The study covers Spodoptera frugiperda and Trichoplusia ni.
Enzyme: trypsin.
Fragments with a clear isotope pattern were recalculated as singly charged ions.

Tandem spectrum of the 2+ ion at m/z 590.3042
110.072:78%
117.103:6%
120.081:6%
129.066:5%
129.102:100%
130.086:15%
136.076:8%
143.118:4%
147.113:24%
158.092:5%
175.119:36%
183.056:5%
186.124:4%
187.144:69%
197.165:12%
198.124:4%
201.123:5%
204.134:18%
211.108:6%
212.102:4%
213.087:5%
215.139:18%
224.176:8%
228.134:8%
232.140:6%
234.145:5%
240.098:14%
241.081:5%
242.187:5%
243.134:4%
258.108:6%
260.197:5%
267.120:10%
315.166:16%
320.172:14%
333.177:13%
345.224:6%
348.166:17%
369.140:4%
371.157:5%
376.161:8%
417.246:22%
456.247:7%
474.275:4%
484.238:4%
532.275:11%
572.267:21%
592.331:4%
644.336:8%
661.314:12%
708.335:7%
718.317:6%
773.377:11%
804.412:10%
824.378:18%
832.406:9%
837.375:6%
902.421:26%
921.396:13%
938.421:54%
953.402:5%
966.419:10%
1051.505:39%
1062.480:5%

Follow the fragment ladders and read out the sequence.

The precursor appears at m/z 590.3042 with charge 2+; its neutral mass is 1178.594 Da.

y ladder from the C-terminus, baseline water + proton = 19.018:
y1 175.119: +156.101 = R
y3 417.246: +242.127 = a gap that could be E + L/I, or K + N
y4 532.275: +115.029 = D
y5 661.314: +129.039 = E
y6 824.378: +163.064 = Y
y7 938.421: +114.043 = N
y8 1051.505: +113.084 = L/I
Intact peptide (MH+) less the final y ion: 128.10 = K

Combined: KLNYED<242.127>R. These steps give only the mass of each gap. Read L as L or I.

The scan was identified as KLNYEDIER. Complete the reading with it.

242.127: IE, 242.127 by calculation
The whole peptide comes to 1178.593 Da, against 1178.594 measured.

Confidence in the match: 99%
Ions assigned:
mz,ion
938.421,y7
1051.505,y8
175.119,y1
417.246,y3
824.378,y6
921.396,y7-17
661.314,y5
532.275,y4
136.076,immonium Y
224.176,b2-18
242.187,b2
158.092,y1-17